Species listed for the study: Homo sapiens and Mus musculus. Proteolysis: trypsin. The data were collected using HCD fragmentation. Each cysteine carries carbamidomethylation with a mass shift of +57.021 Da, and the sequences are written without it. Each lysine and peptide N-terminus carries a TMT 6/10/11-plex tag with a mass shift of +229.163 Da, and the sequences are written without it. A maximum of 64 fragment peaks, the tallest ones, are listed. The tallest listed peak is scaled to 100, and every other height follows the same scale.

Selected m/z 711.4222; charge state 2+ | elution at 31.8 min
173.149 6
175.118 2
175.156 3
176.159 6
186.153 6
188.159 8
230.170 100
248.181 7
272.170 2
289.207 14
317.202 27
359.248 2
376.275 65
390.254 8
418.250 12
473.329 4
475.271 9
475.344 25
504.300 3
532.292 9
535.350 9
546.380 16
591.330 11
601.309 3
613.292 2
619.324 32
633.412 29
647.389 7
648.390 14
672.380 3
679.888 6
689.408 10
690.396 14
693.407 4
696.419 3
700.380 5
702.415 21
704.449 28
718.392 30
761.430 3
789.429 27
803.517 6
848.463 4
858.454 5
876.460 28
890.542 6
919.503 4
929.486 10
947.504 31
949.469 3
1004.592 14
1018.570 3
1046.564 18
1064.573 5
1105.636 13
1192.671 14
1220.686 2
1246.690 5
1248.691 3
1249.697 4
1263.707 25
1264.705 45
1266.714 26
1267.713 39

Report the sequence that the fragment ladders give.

With m/z 711.4222 and charge 2+, the precursor has a neutral mass of 1420.830 Da.

Reading from the C-terminal end, the y series starts at water plus a proton (19.018):
y1 376.275: +357.257 = K(+229.16)
y2 475.344: +99.069 = V
y3 546.380: +71.036 = A
y4 633.412: +87.032 = S
y5 704.449: +71.037 = A
y6 803.517: +99.068 = V
y7 890.542: +87.025 = S
y ion 1004.592: +114.050 = a mass that would fit N, or G + G
y ion 1105.636: +101.044 = T
MH+ exceeds the last y ion by 316.20, corresponding to S with the terminal +229.16

The b ladder begins at 1.007 (a proton) and is read from the N-terminus:
b1 317.202: +316.195 = S with the terminal +229.16
b2 418.250: +101.048 = T
b3 475.271: +57.021 = G
b4 532.292: +57.021 = G
b5 619.324: +87.032 = S
b6 718.392: +99.068 = V
b7 789.429: +71.037 = A
b8 876.460: +87.031 = S
b9 947.504: +71.044 = A
b10 1046.564: +99.060 = V
From the final b ion to the full peptide (MH+, water subtracted): 357.26 = K(+229.16)

Peptide match STGGSVASAVK; calc. mass 1420.829 Da.

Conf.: 0.99
Fragment annotation:
230.170	tag ion
289.207	a1
317.202	b1
359.248	y1-NH3
376.275	y1
390.254	a2
418.250	b2
475.271	b3
475.344	y2
504.300	a4
532.292	b4
546.380	y3
591.330	a5
601.309	b5-H2O
619.324	b5
633.412	y4
690.396	a6
700.380	b6-H2O
702.415	prec-H2O^2
704.449	y5
718.392	b6
761.430	a7
789.429	b7
803.517	y6
848.463	a8
858.454	b8-H2O
876.460	b8
890.542	y7
919.503	a9
929.486	b9-H2O
947.504	b9
1004.592	y9
1018.570	a10
1046.564	b10
1105.636	y10